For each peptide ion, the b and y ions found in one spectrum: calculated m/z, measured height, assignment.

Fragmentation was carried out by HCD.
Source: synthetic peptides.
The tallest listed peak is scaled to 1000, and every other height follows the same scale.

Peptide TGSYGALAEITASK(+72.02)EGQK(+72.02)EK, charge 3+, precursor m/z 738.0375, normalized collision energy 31
147.113 1000 (y1)
661.352 729 (y5)
790.394 518 (y6)
721.352 489 (b8)
246.108 472 (b3)
276.155 408 (y2)
476.271 381 (y3)
850.394 379 (b9)
574.793 304 (y9(2+))
650.314 265 (b7)
1135.563 247 (b12)
409.172 245 (b4)
1077.542 228 (y8)
1148.579 183 (y9)
1249.627 119 (y10)
990.510 87 (y7)
466.193 84 (b5)
1027.518 79 (y18(2+))
1222.595 63 (b13)
1491.754 22 (y12)
963.478 20 (b10)
1362.711 20 (y11)

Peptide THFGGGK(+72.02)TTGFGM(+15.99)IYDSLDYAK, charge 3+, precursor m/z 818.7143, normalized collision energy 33
974.447 1000 (y8)
239.114 542 (b2)
1087.531 401 (y9)
696.356 396 (y6)
811.383 390 (y7)
381.213 318 (y3)
147.113 301 (y1)
757.363 282 (b7)
1220.569 237 (b12)
386.182 224 (b3)
1016.480 217 (b10)
496.240 207 (y4)
218.150 206 (y2)
1291.588 190 (y11)
610.788 187 (b12(2+))
1367.605 183 (b13)
858.410 181 (b8)
1163.548 181 (b11)
609.324 112 (y5)
959.458 105 (b9)
1495.677 93 (y13)
429.709 83 (b8(2+))
1234.566 80 (y10)
500.225 60 (b5)
1037.465 56 (b19(2+))
557.247 46 (b6)
684.306 37 (b13(2+))

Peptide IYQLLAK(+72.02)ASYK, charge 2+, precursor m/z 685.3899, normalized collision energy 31
852.483 1000 (y7)
739.398 999 (y6)
405.213 978 (b3)
965.567 939 (y8)
1093.625 782 (y9)
277.155 691 (b2)
668.361 639 (y5)
397.208 592 (y3)
147.113 547 (y1)
468.245 446 (y4)
310.176 239 (y2)
518.297 222 (b4)
1256.688 146 (y10)
426.745 73 (y7(2+))
370.203 68 (y6(2+))
334.684 57 (y5(2+))
612.337 32 (b10(2+))
973.572 27 (b8)
1060.604 25 (b9)
483.287 17 (y8(2+))
702.419 11 (b6)

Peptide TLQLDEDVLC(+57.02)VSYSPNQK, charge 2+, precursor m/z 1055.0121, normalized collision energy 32
486.267 1000 (y4)
573.299 801 (y5)
823.394 762 (y7)
343.198 729 (b3)
1195.578 699 (y10)
1082.494 562 (y9)
736.362 339 (y6)
215.139 331 (b2)
1653.742 254 (y14)
1409.673 250 (y12)
815.378 249 (b7)
922.463 243 (y8)
456.282 185 (b4)
914.447 182 (b8)
571.309 156 (b5)
275.171 111 (y2)
1766.827 107 (y15)
1294.646 105 (y11)
1538.716 101 (y13)
147.113 96 (y1)
1027.531 68 (b9)
389.214 61 (y3)
1894.885 27 (y16)
1004.488 21 (y17(2+))
700.351 17 (b6)
1286.630 9 (b11)
1623.757 9 (b14)
705.340 6 (y12(2+))

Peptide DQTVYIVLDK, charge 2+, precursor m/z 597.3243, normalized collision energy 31
244.093 1000 (b2)
750.440 920 (y6)
950.556 708 (y8)
147.113 627 (y1)
375.224 591 (y3)
474.292 395 (y4)
849.508 352 (y7)
345.140 243 (b3)
587.376 217 (y5)
425.258 180 (y7(2+))
539.811 65 (y9(2+))
444.209 58 (b4)
607.272 41 (b5)
1078.614 10 (y9)
720.356 6 (b6)

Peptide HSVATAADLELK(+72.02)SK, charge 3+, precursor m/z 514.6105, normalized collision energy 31
753.353 1000 (b8)
547.345 983 (y4)
676.388 783 (y5)
434.261 779 (y3)
567.289 676 (b6)
234.145 478 (y2)
395.204 406 (b4)
789.472 378 (y6)
496.251 378 (b5)
147.113 355 (y1)
904.499 251 (y7)
225.098 234 (b2)
324.167 206 (b3)
638.326 100 (b7)
995.479 82 (b10)
377.180 73 (b8(2+))
319.666 65 (b7(2+))
433.722 62 (b9(2+))
975.536 57 (y8)
338.697 53 (y5(2+))
659.367 40 (y12(2+))
274.176 32 (y4(2+))
609.832 25 (y11(2+))
452.753 23 (y7(2+))
1046.573 17 (y9)
866.437 11 (b9)
1108.563 9 (b11)
248.629 8 (b5(2+))

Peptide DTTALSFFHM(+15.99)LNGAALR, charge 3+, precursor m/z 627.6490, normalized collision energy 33
690.348 1000 (y12(2+))
714.426 936 (y7)
499.764 936 (y9(2+))
861.461 715 (y8)
746.890 658 (y13(2+))
601.342 603 (y6)
175.119 584 (y1)
217.082 513 (b2)
998.520 510 (y9)
573.298 463 (y10(2+))
487.299 392 (y5)
782.409 373 (y14(2+))
832.932 361 (y15(2+))
646.832 308 (y11(2+))
1145.588 203 (y10)
318.130 186 (b3)
389.167 151 (b4)
359.240 150 (y3)
288.203 137 (y2)
1379.689 104 (y12)
1292.657 61 (y11)
431.234 54 (y8(2+))
430.277 48 (y4)

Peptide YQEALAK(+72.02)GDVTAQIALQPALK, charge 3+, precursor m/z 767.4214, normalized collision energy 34
428.287 1000 (y4)
740.466 727 (y7)
853.551 335 (y8)
669.429 304 (y6)
292.129 294 (b2)
147.113 239 (y1)
605.293 174 (b5)
981.609 159 (y9)
260.197 159 (y2)
492.209 148 (b4)
421.172 148 (b3)
676.330 145 (b6)
876.446 136 (b7)
331.234 125 (y3)
1048.495 113 (b9)
1052.646 101 (y10)
1153.694 94 (y11)
1447.706 90 (b13)
556.345 70 (y5)
438.727 63 (b7(2+))
624.809 61 (b11(2+))

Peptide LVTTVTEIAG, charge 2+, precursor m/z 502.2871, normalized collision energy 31
147.076 1000 (y2)
213.160 255 (b2)
415.255 139 (b4)
744.414 102 (b7)
260.160 88 (y3)
514.324 78 (b5)
857.498 59 (b8)
314.207 54 (b3)
615.371 39 (b6)
690.367 30 (y7)
490.251 24 (y5)
791.415 7 (y8)

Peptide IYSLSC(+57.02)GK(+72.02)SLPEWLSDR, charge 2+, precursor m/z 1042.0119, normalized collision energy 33
902.437 1000 (y7)
175.119 481 (y1)
1102.553 478 (y9)
1359.690 348 (y11)
676.341 245 (y5)
277.155 227 (b2)
377.178 222 (y3)
1015.521 200 (y8)
364.187 186 (b3)
1302.669 152 (y10)
490.262 131 (y4)
290.146 66 (y2)
805.384 48 (y6)

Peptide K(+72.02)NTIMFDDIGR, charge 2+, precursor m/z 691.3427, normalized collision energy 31
853.387 1000 (y7)
416.214 670 (b3)
315.166 653 (b2)
175.119 452 (y1)
966.471 365 (y8)
345.224 361 (y3)
1067.519 350 (y9)
722.347 243 (y6)
575.278 239 (y5)
232.140 217 (y2)
288.143 192 (y5(2+))
460.251 142 (y4)
1181.562 129 (y10)
529.298 90 (b4)
660.339 52 (b5)
427.197 31 (y7(2+))
519.234 7 (b8(2+))

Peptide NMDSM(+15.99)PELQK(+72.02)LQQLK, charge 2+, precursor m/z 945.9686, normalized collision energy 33
1296.752 1000 (y10)
246.091 393 (b2)
829.514 317 (y6)
629.398 245 (y5)
147.113 238 (y1)
1070.657 236 (y8)
448.150 215 (b4)
361.118 196 (b3)
516.314 174 (y4)
957.573 171 (y7)
260.197 164 (y2)
648.880 161 (y10(2+))
388.255 137 (y3)
1199.699 77 (y9)
595.185 59 (b5)
1645.847 37 (y13)
1443.788 29 (y11)

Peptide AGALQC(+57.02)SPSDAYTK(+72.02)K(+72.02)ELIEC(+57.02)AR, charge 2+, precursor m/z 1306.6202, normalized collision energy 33
200.103 1000 (b3)
175.119 785 (y1)
313.187 661 (b4)
1522.684 369 (b14)
441.246 367 (b5)

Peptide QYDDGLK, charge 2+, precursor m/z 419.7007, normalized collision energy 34
147.113 1000 (y1)
432.245 980 (y4)
317.218 975 (y3)
260.197 240 (y2)
710.336 158 (y6)